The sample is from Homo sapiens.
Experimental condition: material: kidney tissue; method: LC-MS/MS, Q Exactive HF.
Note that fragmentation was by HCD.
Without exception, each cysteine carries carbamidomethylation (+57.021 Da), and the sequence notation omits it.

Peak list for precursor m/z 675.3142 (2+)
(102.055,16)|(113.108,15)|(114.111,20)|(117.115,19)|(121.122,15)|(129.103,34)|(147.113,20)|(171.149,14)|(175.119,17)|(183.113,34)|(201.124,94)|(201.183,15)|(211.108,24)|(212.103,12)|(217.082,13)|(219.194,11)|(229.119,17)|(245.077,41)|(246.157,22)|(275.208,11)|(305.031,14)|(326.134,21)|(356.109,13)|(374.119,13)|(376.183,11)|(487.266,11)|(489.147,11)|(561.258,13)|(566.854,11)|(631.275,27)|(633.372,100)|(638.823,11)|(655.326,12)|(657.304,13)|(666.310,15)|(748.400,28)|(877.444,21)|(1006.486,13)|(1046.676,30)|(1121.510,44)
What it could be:
* EVDEEDPNFKK, 99%
Molecular formula: C58H88N14O23
Intensity explained: 65%
From protein: Lipopolysaccharide-responsive and beige-like anchor protein (LRBA, P50851)
Protein positions: 2107-2117
Neutral mass: 1348.614 Da
Peak labels:
| m/z | ion |
|---|---|
| 147.11 | y1 |
| 275.21 | y2 |
| 633.37 | y5 |
| 748.40 | y6 |
| 877.44 | y7 |
| 1006.49 | y8 |
| 1121.51 | y9 |
| 561.26 | y9²⁺ |
| 229.12 | b2 |
| 129.10 | y1-H2O |
| 211.11 | b2-H2O |
| 326.13 | b3-H2O |
| 102.06 | a1 |
| 201.12 | a2 |
| 666.31 | precursor-H2O²⁺ |
| 212.10 | int(PN) |
| 217.08 | int(DE-CO) |
| 245.08 | int(DE) |
| 356.11 | int(DEE-H2O) |
| 374.12 | int(DEE) |
| 487.27 | int(PNFK) |
| 489.15 | int(DEED) |